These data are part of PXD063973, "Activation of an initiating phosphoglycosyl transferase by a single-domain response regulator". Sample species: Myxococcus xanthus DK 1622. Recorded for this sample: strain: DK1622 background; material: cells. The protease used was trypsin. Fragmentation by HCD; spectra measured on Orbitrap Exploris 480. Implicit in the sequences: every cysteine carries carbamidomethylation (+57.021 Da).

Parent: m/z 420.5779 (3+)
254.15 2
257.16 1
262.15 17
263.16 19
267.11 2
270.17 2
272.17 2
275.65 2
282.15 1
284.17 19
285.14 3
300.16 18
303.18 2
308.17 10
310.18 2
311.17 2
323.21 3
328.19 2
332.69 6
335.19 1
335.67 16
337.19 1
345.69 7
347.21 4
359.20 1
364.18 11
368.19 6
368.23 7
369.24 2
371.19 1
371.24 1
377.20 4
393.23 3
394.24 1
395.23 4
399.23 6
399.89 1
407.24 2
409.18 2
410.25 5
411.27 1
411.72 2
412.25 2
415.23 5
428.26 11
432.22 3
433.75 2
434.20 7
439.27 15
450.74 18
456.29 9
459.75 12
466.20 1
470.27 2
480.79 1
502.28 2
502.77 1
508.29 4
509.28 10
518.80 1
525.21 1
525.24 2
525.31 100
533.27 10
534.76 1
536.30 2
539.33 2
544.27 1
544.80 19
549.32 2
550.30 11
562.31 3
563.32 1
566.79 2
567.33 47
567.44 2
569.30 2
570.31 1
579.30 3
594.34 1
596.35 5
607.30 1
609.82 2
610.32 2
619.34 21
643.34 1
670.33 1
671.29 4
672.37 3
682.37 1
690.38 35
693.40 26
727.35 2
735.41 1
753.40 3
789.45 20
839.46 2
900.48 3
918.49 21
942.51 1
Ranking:
- KAPAAQPAPGVRP (prob. 99%)
PTMs: none
Calculated mass: 1258.7146 Da
Precursor error: -2.2 ppm
Backbone bonds with an ion: 8 of 12
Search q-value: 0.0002
Taxon: Myxococcus xanthus
Measured neutral mass: 1258.712 Da
Order not shown by the fragments: K1-A4, R12-P13
Peak identities:
272.17  y2
371.24  y3
428.26  y4
525.31  y5
263.16  y5(2+)
596.35  y6
693.40  y7
347.21  y7(2+)
368.23  b4
439.27  b5
567.33  b6
284.17  b6(2+)
332.69  b7(2+)
735.41  b8
410.25  y4-H2O
508.29  y5-NH3
549.32  b6-H2O
550.30  b6-NH3
275.65  b6-NH3(2+)
539.33  a6
254.15  int(PGV)
311.17  int(APAA)